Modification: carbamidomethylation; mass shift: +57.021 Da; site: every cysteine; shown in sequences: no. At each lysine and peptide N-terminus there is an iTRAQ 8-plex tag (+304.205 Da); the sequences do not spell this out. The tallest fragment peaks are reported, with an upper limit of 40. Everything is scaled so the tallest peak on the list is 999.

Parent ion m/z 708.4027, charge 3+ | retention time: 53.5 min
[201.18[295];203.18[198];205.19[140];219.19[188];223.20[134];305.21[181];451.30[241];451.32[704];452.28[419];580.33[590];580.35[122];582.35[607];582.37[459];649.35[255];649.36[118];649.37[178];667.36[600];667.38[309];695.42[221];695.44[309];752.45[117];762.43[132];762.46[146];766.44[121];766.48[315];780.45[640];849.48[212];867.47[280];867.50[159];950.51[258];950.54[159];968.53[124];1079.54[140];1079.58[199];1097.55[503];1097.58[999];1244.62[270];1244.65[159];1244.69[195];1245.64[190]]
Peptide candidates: {"FQSISTEFLALMK": "99%"}
Modifications: only the fixed ones; Chemical formula: C84[13C]14H159N21[15N]2O26S; Theoretical neutral mass: 2122.1958 Da; Precursor mass error: -4.5 ppm; Cleavages seen: 12 of 12; Neutral mass: 2122.186 Da
Peak annotations: {"y1": 451.32, "y2": 582.37, "y3": 695.44, "y4": 766.48, "b1": 452.28, "b2": 580.33, "b3": 667.38, "b4": 780.45, "b5": 867.47, "b6": 968.53, "b7": 1097.58, "b8": 1244.65, "b3-H2O": 649.36, "b4-H2O": 762.46, "b5-H2O": 849.48, "b6-H2O": 950.51, "b7-H2O": 1079.58, "tag ion": 305.21}

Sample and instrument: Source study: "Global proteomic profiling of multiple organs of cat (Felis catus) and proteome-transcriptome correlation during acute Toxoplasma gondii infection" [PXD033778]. Sampled organism(s): Felis catus. Sample conditions: time: 7 days post-infection. Digestion: trypsin. For these measurements the instrument was TripleTOF 5600.